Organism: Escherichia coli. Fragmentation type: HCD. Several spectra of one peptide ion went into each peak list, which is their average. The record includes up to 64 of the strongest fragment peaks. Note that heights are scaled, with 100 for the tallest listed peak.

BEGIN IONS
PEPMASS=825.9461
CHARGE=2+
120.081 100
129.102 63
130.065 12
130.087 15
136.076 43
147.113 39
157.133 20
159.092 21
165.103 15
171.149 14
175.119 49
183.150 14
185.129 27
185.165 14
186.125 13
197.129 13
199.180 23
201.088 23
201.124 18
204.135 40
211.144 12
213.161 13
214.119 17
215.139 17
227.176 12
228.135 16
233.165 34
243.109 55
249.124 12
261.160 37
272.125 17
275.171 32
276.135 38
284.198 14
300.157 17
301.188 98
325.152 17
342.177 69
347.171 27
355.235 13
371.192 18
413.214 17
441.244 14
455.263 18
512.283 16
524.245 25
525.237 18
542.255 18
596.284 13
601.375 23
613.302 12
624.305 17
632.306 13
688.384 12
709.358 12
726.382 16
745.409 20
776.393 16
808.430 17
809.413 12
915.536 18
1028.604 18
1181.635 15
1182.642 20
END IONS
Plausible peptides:
- FQAFADKVLDAAVAGK - 90%
PTMs: none
Calculated monoisotopic mass: 1649.8777 Da
Bonds covered: 5 of 15
Protein: Elongation factor Ts (tsf, P0A6P1)
Taxon: Escherichia coli
Order not fixed by the main ion series: F1-Q2, F4-V13
Annotation: immonium F at 120.081 | y1-H2O at 129.102 | y1-NH3 at 130.087 | y1 at 147.113 | y2-H2O at 186.125 | y2 at 204.135 | int VAG at 228.135 | y3 at 275.171 | b2 at 276.135 | int LDA at 300.157 | b3 at 347.171 | int LDAA at 371.192 | y14^2+ at 688.384